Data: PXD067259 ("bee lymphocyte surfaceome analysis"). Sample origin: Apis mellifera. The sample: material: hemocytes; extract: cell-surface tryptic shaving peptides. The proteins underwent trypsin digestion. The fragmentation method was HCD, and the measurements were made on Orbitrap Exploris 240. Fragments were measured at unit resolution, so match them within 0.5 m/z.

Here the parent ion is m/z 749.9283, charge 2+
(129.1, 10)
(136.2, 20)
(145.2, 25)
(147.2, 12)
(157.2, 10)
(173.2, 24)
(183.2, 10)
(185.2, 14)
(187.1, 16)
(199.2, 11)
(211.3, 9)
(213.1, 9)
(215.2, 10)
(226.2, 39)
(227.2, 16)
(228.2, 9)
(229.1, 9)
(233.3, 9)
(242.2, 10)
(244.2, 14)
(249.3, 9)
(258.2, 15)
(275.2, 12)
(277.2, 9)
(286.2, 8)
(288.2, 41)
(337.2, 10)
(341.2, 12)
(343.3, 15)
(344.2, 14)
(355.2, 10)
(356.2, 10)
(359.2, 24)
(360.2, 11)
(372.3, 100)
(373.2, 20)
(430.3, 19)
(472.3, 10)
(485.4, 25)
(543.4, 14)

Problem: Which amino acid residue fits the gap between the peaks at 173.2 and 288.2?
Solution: The gap comes to 115.0. The residue that fits is aspartate (D), residue mass 115.0.

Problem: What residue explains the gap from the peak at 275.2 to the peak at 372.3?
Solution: Observed difference: 97.1. Matching residue: proline (P). Residue mass: 97.1.

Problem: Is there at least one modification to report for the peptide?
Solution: No.

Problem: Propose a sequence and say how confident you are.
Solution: TADALSTQIIIPQK 99%

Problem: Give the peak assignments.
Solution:
147.2 y1
275.2 y2
372.3 y3
485.4 y4
173.2 b2
288.2 b3
359.2 b4
472.3 b5
129.1 y1-H2O
258.2 y2-NH3
355.2 y3-NH3
341.2 b4-H2O
145.2 a2
373.2 y3+i